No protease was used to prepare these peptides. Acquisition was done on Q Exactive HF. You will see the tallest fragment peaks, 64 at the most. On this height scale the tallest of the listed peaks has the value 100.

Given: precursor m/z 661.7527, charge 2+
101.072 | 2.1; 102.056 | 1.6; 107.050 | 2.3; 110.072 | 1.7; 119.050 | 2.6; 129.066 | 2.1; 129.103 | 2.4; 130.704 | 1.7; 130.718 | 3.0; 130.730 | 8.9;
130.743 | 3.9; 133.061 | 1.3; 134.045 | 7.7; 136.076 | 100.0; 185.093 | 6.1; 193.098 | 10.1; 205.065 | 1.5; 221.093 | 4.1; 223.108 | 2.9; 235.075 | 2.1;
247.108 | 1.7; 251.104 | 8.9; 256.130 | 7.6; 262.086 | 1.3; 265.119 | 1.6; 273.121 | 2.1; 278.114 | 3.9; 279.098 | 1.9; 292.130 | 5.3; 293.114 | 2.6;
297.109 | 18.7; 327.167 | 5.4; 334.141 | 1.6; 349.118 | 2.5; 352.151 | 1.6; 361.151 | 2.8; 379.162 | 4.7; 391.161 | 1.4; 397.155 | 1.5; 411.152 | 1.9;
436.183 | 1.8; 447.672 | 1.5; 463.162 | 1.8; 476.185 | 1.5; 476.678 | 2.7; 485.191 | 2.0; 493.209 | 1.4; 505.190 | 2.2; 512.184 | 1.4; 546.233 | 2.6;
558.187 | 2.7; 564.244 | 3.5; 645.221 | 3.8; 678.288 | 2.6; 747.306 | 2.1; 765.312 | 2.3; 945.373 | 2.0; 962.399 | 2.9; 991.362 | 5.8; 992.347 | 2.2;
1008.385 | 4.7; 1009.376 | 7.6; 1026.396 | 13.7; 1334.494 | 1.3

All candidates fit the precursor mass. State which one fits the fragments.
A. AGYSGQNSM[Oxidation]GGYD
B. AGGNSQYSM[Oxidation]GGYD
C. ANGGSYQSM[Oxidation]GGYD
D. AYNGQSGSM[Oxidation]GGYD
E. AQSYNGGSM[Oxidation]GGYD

Option A: AGYSGQNSM[Oxidation]GGYD. Series b and y, matched ions: 13 for A, 9 for B, 8 for C, 8 for D and 9 for E.

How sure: almost certain, 99%
Peaks accounted for:
101.072	a2
129.066	b2
134.045	y1
136.076	Y immonium
193.098	int(GY-CO)
205.065	int(M[Oxidation]G)
221.093	int(GY)
223.108	int(YS-CO)
235.075	int(SM[Oxidation])
251.104	int(YS)
262.086	int(M[Oxidation]GG)
273.121	int(SGQ)
278.114	int(GGY)
279.098	y2-H2O
292.130	b3
297.109	y2
349.118	int(NSM[Oxidation])
361.151	b4-H2O
379.162	b4
411.152	y4
436.183	b5
546.233	b6-H2O
558.187	y5
564.244	b6
645.221	y6
678.288	b7
747.306	b8-H2O
765.312	b8
962.399	b11-CH4SO
1008.385	b11-H2O
1009.376	b11-NH3
1026.396	b11